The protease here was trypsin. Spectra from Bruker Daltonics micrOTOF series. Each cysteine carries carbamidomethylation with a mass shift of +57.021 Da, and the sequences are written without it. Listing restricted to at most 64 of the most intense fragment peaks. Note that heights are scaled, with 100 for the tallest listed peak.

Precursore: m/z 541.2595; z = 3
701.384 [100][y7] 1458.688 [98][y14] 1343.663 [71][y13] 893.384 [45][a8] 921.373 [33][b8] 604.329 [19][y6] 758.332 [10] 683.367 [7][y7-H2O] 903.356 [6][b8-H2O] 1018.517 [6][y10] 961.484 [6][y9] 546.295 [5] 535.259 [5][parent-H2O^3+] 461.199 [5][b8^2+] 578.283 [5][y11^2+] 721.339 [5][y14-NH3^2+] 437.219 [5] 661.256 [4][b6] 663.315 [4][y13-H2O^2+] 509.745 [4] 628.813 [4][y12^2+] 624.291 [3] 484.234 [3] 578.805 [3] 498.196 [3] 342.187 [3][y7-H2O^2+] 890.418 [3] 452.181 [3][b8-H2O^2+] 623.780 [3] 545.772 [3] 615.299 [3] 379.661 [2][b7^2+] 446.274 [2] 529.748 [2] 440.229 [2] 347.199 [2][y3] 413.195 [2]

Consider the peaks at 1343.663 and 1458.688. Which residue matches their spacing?
The residue matching the gap of 115.025 is aspartate (D), residue mass 115.027.

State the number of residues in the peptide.
The peptide is 15 residues long.

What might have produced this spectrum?
YDSTHGPYPGTVEAK, almost certain, 99%